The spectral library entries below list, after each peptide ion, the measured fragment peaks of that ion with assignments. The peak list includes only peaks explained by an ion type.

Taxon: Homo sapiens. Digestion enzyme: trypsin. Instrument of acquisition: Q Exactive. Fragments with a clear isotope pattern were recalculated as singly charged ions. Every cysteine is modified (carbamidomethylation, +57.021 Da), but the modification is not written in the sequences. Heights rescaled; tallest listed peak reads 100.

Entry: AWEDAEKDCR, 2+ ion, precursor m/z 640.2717
102.055 7 E immonium
159.091 19 W immonium
175.118 12 y(1)
230.129 62 a(2)
258.124 75 b(2)
318.123 4 y(2)-NH3
335.149 100 y(2)
389.677 4 y(6)^2+
431.154 5 internal WED
450.179 9 y(3)
502.192 3 b(4)
502.709 6 y(8)-H2O^2+
503.204 5 y(8)-NH3^2+
578.271 17 y(4)
707.314 20 y(5)
778.348 36 y(6)
876.350 2 y(7)-NH3
893.376 59 y(7)
945.387 7 b(8)
1004.416 9 y(8)-H2O
1005.395 5 y(8)-NH3
1022.420 91 y(8)
1191.475 10 y(9)-NH3
1208.499 22 y(9)
1279.536 48 precursor
How sure: 0.99

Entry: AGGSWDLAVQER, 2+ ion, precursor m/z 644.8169
101.071 7 a(2)
102.055 13 E immonium
129.066 23 b(2)
145.061 6 internal GS
159.091 38 W immonium
175.119 22 y(1)
186.087 23 b(3)
255.108 13 b(4)-H2O
273.117 31 b(4)
302.112 8 internal WD
304.161 7 y(2)
432.218 31 y(3)
441.187 13 b(5)-H2O
531.288 52 y(4)
602.325 100 y(5)
715.409 74 y(6)
830.435 100 y(7)
1016.513 35 y(8)
How sure: 0.99